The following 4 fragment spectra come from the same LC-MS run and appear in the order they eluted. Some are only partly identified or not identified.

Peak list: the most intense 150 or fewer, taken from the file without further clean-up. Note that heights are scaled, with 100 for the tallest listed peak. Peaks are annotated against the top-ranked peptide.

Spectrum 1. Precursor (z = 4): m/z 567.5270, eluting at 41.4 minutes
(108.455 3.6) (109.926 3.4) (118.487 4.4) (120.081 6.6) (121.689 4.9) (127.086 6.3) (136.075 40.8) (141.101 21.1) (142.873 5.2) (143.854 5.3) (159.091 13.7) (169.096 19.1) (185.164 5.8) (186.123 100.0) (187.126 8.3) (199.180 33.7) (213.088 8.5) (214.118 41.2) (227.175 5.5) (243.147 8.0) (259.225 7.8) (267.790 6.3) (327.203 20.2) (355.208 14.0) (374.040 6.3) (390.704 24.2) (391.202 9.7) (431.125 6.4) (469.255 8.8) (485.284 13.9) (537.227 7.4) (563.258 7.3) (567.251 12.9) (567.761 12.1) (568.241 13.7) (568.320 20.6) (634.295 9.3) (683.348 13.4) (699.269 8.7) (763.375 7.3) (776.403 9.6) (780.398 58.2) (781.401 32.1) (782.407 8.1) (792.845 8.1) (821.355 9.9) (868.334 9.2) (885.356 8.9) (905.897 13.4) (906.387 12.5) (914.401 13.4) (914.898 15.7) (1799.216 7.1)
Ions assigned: 355.208 (y3), 469.255 (y4), 683.348 (y6), 780.398 (y7), 390.704 (y7++), 792.845 (y14++), 821.355 (y15++), 914.401 (y16++), 214.118 (b2), 327.203 (b3), 763.375 (y7-NH3), 905.897 (y16-NH3++), 186.123 (a2), 563.258 (prec-NH3++++), 199.180 (II-CO internal), 213.088 (PD internal), 227.175 (II internal), 634.295 (PDVNHA internal), 136.075 (imm(Y)), 159.091 (imm(W)), 187.126 (a2 iso1), 391.202 (y7++ iso1), 781.401 (y7 iso1), 782.407 (y7 iso2), 914.898 (y16++ iso1)
Peptide matches: {"NVIIWGN[Deamidated]HSSSQYPDVNHAK": 0.75, "NVIIWGNHSSSQ[Deamidated]YPDVNHAK": 0.05}
Same sequence; the site is what is uncertain.
Precursor neutral mass: 2266.079 Da

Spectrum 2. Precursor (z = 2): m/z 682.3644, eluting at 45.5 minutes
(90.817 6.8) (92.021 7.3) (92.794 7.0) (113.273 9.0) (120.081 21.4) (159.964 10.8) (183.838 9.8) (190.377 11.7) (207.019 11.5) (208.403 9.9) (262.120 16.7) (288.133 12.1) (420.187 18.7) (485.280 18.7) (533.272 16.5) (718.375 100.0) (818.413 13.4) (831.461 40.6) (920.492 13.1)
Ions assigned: 718.375 (y8), 831.461 (y9), 420.187 (b4), 533.272 (b5), 288.133 (b3-H2O), 262.120 (FN internal), 120.081 (imm(F))
Peptide matches: {"ASFNIIPSSTGAAK": 0.60}
Precursor neutral mass: 1362.714 Da

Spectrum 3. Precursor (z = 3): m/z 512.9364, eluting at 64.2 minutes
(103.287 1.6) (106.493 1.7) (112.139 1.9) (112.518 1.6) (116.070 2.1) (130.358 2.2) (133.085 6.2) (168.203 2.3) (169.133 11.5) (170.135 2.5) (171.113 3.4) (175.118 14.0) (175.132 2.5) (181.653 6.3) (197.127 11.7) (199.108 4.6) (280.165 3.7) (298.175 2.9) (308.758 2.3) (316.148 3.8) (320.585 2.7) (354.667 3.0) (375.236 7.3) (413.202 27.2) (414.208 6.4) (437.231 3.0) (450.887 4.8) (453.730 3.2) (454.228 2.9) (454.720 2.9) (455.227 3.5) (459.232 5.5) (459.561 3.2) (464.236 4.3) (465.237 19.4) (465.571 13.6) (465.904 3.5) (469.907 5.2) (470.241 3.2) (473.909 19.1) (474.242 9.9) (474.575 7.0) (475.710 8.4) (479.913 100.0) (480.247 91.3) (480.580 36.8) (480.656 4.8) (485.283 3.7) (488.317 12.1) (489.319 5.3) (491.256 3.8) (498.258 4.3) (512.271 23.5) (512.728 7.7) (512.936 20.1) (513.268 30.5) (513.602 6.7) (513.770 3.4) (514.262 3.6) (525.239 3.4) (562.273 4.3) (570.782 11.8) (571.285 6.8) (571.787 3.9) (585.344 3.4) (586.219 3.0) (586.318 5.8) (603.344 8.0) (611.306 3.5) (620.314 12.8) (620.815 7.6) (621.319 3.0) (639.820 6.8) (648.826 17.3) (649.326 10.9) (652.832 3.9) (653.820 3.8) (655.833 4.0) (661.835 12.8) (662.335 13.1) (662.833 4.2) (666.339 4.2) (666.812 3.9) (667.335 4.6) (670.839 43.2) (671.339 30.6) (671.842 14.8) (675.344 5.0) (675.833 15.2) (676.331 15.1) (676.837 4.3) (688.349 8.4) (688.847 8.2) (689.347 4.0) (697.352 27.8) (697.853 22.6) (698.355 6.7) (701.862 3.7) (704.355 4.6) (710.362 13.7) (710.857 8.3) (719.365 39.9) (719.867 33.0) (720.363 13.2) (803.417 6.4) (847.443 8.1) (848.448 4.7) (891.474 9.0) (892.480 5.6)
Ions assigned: 175.118 (y1), 375.236 (y3), 488.317 (y4), 603.344 (y5), 570.782 (y10++), 620.314 (y11++), 670.839 (y12++), 719.365 (y13++), 479.913 (y13+++), 197.127 (b2), 298.175 (b3), 586.318 (y5-NH3), 485.283 (y9-H2O++), 562.273 (y10-NH3++), 611.306 (y11-H2O++), 661.835 (y12-H2O++), 710.362 (y13-H2O++), 280.165 (b3-H2O), 169.133 (a2), 512.936 (prec+++), 170.135 (a2 iso1), 480.247 (y13+++ iso1), 480.580 (y13+++ iso2), 489.319 (y4 iso1), 513.268 (prec+++ iso1), 513.602 (prec+++ iso2), 571.285 (y10++ iso1), 571.787 (y10++ iso2), 620.815 (y11++ iso1), 621.319 (y11++ iso2), 662.335 (y12-H2O++ iso1), 662.833 (y12-H2O++ iso2), 671.339 (y12++ iso1), 671.842 (y12++ iso2), 710.857 (y13-H2O++ iso1), 719.867 (y13++ iso1), 720.363 (y13++ iso2)
Peptide matches: {"VPTVDVSVVDLTVR + a calcium ion in place of two protons (+37.947 Da) (site open)": 0.90}
Precursor neutral mass: 1535.787 Da

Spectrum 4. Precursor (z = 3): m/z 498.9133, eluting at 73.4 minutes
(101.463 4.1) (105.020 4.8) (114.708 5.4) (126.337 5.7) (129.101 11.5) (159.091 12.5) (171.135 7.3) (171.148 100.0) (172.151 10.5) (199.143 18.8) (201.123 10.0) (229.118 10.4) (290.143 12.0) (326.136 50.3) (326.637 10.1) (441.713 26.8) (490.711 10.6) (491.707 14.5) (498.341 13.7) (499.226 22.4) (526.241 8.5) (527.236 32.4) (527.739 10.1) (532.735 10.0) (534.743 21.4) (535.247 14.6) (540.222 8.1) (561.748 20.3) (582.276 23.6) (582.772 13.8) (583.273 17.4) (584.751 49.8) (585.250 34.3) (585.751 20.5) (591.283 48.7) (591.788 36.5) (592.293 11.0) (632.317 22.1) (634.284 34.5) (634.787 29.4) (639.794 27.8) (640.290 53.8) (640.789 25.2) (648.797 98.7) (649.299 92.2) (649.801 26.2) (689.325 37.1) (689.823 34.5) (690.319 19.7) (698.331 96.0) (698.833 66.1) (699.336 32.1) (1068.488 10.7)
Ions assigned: 632.317 (y5), 534.743 (y9++), 591.283 (y10++), 648.797 (y11++), 698.331 (y12++), 199.143 (b2), 129.101 (y1-H2O), 490.711 (y8-NH3++), 582.276 (y10-H2O++), 639.794 (y11-H2O++), 640.290 (y11-NH3++), 689.325 (y12-H2O++), 171.148 (a2), 201.123 (DL-CO internal), 229.118 (DL internal), 159.091 (imm(W)), 172.151 (a2 iso1), 535.247 (y9++ iso1), 591.788 (y10++ iso1), 592.293 (y10++ iso2), 640.789 (y11-NH3++ iso1), 649.299 (y11++ iso1), 649.801 (y11++ iso2), 689.823 (y12-H2O++ iso1), 698.833 (y12++ iso1), 699.336 (y12++ iso2)
Peptide matches: {"VVDLADIVANNWK, carrying a calcium ion in place of two protons (+37.947 Da) at an undetermined site": 0.40}
Precursor neutral mass: 1493.718 Da

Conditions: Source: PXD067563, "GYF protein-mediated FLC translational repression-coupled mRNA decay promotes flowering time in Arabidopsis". The sample derives from Arabidopsis thaliana. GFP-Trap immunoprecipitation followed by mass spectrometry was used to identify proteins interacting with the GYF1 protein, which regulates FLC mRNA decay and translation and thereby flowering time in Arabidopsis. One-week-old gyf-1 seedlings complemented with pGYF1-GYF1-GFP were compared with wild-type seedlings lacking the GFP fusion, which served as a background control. The sample: material: seedlings; time: 1 week old; genotype: wild type; treatment: GFP-Trap pull-down; extract: GFP-Trap immunoprecipitate, on-bead digest. Digestion of the proteins employed trypsin. Run on Orbitrap Eclipse, fragmented with HCD.